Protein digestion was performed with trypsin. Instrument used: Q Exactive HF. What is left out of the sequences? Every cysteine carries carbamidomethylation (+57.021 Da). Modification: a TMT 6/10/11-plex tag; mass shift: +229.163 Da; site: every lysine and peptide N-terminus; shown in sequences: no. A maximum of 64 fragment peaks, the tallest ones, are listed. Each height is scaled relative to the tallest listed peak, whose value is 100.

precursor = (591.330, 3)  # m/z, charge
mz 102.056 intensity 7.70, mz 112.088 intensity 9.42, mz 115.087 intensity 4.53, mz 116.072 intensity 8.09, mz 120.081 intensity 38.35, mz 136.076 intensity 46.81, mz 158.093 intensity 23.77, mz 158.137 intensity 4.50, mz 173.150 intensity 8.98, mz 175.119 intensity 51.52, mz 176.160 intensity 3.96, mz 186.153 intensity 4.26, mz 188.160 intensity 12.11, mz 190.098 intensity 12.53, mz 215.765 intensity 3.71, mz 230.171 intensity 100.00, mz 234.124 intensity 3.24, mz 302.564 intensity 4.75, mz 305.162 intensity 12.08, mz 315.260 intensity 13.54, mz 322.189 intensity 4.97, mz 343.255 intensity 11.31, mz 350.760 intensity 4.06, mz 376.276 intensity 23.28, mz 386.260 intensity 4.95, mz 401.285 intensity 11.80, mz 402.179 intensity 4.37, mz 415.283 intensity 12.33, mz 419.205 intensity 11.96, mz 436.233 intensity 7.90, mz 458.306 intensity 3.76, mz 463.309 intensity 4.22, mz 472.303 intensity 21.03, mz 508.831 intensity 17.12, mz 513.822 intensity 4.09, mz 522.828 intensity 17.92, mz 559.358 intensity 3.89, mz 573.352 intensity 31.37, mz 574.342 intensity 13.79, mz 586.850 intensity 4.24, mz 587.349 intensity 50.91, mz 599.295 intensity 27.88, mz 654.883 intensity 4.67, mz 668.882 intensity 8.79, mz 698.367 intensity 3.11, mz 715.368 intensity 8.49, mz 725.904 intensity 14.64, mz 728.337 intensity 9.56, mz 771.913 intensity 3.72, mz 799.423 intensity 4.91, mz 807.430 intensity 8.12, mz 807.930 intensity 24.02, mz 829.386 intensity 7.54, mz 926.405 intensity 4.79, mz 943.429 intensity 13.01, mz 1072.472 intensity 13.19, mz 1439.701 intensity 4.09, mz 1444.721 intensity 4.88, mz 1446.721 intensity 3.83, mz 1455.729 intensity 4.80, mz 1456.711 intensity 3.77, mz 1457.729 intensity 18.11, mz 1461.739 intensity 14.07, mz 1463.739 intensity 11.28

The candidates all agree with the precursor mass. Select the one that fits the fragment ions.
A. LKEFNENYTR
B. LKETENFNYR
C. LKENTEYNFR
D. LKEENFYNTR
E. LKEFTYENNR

Option C. Ion types: b and y; matched: 8 for A, 10 for B, 17 for C, 8 for D and 8 for E.

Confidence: 99%
Explained peaks: tag ion at 230.17, y1 at 175.12, b6²⁺ at 587.35, imm. Y at 136.08, imm. F at 120.08, y4 at 599.30, y1-NH3 at 158.09, b4²⁺ at 472.30, b5²⁺ at 522.83, b8²⁺ at 725.90, a1 at 315.26, y8 at 1072.47, y7 at 943.43, b3²⁺ at 415.28, y2-NH3 at 305.16, y3-NH3 at 419.21, b1 at 343.26, y5 at 728.34, imm. R-NH3 at 112.09, b7²⁺ at 668.88, y9²⁺ at 715.37, y3 at 436.23, imm. E at 102.06, y6 at 829.39, y2 at 322.19, y7-NH3 at 926.41, b5-H2O²⁺ at 513.82, b2²⁺ at 350.76